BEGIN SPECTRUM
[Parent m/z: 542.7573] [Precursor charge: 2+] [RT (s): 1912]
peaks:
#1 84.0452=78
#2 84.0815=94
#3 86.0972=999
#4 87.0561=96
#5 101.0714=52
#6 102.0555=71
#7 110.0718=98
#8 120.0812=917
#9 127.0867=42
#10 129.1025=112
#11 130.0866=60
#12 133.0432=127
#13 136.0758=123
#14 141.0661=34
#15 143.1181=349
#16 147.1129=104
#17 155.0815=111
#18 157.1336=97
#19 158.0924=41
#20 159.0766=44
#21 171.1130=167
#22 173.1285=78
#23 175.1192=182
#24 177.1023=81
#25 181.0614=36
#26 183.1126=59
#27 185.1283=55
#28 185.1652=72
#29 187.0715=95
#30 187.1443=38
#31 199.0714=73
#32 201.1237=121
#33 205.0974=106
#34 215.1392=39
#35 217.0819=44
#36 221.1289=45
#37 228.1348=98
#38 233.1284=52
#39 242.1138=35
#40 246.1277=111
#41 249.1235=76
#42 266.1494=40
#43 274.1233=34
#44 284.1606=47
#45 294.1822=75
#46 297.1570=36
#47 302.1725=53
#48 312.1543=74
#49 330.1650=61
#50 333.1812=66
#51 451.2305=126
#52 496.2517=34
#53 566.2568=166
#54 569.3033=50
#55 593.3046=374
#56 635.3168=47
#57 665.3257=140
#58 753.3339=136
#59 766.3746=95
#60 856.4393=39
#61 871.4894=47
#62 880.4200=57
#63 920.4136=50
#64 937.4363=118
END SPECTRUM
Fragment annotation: 175.1192 (y1 +R), 451.2305 (y3 +FE), 566.2568 (y4 +D), 665.3257 (y5 +V), 766.3746 (y6 +T), 880.4200 (y7 +N), 937.4363 (y8 +G), 205.0974 (b2 +FG), 158.0924 (y1-NH3), 920.4136 (y8-NH3), 177.1023 (a2), 84.0452 (immonium E-H2O), 87.0561 (immonium N), 102.0555 (immonium E), 120.0812 (immonium F)
Match: FGNTVDFER [99%]
Modified residues: none
Elemental formula: C48H69N13O16
Precursor mass error: +1.4 ppm
Cleavages seen: 7 of 8
Neutral mass: 1083.500 Da
Order not fixed by the main ion series: F7-E8

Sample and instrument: The protease used was trypsin. Fragmentation | HCD.